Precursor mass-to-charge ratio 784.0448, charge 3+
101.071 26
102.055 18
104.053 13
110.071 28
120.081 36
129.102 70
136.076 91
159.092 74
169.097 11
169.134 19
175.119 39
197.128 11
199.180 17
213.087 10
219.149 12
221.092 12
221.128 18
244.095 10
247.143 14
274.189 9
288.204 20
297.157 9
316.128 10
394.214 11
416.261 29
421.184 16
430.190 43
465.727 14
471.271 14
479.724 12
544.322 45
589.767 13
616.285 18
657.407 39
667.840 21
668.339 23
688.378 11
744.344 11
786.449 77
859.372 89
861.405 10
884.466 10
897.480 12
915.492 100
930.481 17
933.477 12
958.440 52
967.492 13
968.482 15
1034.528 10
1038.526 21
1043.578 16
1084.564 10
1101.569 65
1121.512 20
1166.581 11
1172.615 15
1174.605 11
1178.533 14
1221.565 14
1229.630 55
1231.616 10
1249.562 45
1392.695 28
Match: QREAMQDVYGAWEELQQLR [0.99]
Modifications: none
Molecular formula: C101H156N30O33S
Calculated monoisotopic mass: 2349.1172 Da
Precursor error: -2.0 ppm
Explained intensity: 68%
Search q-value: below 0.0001
Taxon: Akkermansia muciniphila
Fragment ions:
101.071 26 a1
102.055 18 immonium E
104.053 13 immonium M
110.071 28 ?
120.081 36 ?
129.102 70 ?
136.076 91 immonium Y
159.092 74 immonium W
169.097 11 ?
169.134 19 ?
175.119 39 y1
197.128 11 ?
199.180 17 ?
213.087 10 ?
219.149 12 ?
221.092 12 internal-YG
221.128 18 ?
244.095 10 internal-QD
247.143 14 ?
274.189 9 ?
288.204 20 y2
297.157 9 ?
316.128 10 internal-WE
394.214 11 ?
416.261 29 y3
421.184 16 b7-H2O 2+
430.190 43 b7 2+
465.727 14 ?
471.271 14 ?
479.724 12 b8 2+
544.322 45 y4
589.767 13 b10 2+
616.285 18 b5
657.407 39 y5
667.840 21 ?
668.339 23 ?
688.378 11 ?
744.344 11 b6
786.449 77 y6
859.372 89 b7
861.405 10 ?
884.466 10 ?
897.480 12 y7-H2O
915.492 100 y7
930.481 17 ?
933.477 12 ?
958.440 52 b8
967.492 13 ?
968.482 15 ?
1034.528 10 ?
1038.526 21 ?
1043.578 16 ?
1084.564 10 ?
1101.569 65 y8
1121.512 20 b9
1166.581 11 ?
1172.615 15 y9
1174.605 11 ?
1178.533 14 b10
1221.565 14 a11
1229.630 55 y10
1231.616 10 ?
1249.562 45 b11
1392.695 28 y11

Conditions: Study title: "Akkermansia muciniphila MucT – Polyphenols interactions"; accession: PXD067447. The biological material was derived from Akkermansia muciniphila ATCC BAA-835. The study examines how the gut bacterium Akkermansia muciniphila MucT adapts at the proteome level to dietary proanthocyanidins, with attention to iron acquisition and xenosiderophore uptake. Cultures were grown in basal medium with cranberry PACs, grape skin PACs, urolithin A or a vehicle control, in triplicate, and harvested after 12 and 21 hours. Proteins were cut into peptides with trypsin. Instrument = Orbitrap Exploris 480; fragmentation = HCD.